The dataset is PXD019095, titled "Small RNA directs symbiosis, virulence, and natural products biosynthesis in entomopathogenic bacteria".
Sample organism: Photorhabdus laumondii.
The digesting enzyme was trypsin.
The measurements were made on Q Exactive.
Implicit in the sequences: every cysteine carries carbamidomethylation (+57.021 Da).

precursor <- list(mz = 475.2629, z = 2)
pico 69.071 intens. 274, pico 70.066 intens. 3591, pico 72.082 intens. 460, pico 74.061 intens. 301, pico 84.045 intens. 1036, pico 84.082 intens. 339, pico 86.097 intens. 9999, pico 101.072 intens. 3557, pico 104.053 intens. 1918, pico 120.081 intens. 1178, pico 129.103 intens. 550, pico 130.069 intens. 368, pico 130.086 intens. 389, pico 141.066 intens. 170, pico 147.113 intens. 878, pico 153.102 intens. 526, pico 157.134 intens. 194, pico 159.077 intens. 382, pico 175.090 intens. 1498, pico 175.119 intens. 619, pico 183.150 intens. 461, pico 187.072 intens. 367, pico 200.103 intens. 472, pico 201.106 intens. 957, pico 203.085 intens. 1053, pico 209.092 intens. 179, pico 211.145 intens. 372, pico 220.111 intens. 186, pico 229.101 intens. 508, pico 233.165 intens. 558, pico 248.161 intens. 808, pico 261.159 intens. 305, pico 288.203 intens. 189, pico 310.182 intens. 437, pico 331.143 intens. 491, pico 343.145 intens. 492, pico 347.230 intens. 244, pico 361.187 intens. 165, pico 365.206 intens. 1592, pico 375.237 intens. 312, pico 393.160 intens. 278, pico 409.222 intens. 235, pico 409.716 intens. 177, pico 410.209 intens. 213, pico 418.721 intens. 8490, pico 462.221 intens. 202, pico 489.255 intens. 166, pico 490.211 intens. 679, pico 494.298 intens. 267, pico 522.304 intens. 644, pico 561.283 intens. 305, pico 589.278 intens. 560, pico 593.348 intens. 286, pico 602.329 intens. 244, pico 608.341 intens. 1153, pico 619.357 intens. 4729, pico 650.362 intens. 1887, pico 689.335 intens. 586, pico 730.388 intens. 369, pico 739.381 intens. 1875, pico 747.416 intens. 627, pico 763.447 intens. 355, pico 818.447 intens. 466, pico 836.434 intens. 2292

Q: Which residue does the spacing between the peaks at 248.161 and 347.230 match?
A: Spacing 99.069 -> valine (V), residue mass 99.068.

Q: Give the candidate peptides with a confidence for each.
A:
* IPMNFVTK (confident)

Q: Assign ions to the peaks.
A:
mz,ion
147.11,y1 +K
248.16,y2 +T
347.23,y3 +V
494.30,y4 +F
608.34,y5 +N
739.38,y6 +M
836.43,y7 +P
418.72,y7²⁺
211.15,b2 +IP
129.10,y1-H2O
130.09,y1-NH3
361.19,y6-H2O²⁺
409.72,y7-H2O²⁺
410.21,y7-NH3²⁺
183.15,a2
201.11,int PM-CO
229.10,int PM
343.15,int PMN
393.16,int MNF
490.21,int PMNF
589.28,int PMNFV
70.07,P immonium
72.08,V immonium
74.06,T immonium
84.08,K-NH3 immonium
86.10,L/I immonium
104.05,M immonium
120.08,F immonium

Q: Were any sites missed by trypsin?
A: There are none.